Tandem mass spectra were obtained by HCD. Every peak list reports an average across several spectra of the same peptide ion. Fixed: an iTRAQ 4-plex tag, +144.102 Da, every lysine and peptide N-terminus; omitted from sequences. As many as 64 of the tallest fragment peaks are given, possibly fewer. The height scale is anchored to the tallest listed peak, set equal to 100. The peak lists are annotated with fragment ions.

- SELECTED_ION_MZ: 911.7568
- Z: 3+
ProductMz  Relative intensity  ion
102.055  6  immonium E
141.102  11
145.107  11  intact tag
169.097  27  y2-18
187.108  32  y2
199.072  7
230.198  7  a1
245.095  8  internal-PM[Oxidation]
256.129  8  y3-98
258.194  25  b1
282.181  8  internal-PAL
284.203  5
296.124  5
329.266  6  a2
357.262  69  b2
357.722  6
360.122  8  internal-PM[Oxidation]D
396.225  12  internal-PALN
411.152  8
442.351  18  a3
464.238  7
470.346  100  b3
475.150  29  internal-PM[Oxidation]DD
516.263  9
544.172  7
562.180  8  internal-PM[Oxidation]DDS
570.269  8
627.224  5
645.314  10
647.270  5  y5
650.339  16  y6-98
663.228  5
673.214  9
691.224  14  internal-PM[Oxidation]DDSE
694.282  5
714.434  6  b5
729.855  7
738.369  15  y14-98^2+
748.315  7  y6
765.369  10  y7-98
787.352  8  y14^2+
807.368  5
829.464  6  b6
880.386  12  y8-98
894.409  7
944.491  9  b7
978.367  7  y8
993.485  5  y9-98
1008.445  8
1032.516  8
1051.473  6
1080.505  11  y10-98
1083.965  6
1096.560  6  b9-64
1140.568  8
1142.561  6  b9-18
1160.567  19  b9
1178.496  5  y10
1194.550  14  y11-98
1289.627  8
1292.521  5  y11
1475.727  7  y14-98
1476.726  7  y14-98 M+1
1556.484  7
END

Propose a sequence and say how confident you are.
LVLPM[Oxidation]DDSEPALNSLDDTRHS[Phospho]PA
Est. probability: 98%

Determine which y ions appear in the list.
y2, y5, y6, y8, y10, y11 and y14.